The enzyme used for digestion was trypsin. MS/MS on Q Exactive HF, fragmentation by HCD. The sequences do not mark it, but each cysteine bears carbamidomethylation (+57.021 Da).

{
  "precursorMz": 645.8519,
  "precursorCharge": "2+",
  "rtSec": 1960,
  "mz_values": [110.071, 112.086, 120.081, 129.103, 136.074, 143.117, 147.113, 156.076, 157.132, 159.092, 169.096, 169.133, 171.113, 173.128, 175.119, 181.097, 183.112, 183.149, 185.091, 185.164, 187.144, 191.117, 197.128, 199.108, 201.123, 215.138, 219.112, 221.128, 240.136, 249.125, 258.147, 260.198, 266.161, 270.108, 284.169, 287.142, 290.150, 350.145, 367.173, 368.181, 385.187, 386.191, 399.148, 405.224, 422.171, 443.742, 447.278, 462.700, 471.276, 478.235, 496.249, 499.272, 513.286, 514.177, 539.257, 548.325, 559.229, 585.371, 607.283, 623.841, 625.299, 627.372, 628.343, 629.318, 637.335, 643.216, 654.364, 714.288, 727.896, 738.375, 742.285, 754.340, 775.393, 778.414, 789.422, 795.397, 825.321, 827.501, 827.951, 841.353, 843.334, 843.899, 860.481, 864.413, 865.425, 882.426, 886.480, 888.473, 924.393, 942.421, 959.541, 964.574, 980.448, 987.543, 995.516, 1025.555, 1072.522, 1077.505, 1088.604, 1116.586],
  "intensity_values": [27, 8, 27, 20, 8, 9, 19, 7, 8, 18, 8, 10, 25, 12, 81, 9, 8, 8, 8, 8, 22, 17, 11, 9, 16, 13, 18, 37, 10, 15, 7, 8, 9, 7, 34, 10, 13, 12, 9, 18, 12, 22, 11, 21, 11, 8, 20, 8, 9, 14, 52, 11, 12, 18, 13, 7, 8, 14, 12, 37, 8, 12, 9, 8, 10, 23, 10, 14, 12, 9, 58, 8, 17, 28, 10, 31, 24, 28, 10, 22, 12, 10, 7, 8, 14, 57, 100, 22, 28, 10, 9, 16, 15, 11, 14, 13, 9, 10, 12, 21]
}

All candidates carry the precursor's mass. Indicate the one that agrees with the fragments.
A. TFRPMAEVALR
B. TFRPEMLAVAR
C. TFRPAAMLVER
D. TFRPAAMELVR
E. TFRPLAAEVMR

The answer is C. Matches among the b and y ions: 7 for A, 7 for B, 10 for C, 8 for D and 7 for E.

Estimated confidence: secure
Fragment matches:
112.09  immonium R-NH3
120.08  immonium F
175.12  y1
221.13  a2
240.14  PAA internal
249.13  b2
405.22  b3
443.74  y8^2
513.29  y9-NH3^2
637.34  precursor-NH3^2
775.39  b7
789.42  y7
860.48  a8
886.48  y8
888.47  b8
987.54  b9
1025.56  y9-NH3
1116.59  b10
Looks chimeric with: VPGDEDEVTISGLEPDHK, charge 3, m/z 646.31; its peaks: y1 147.11, b2 197.13, y2 284.17, y4 496.25, y6 738.38, b7 742.29, y7 795.40, b8 841.35, y8 882.43, y9 995.52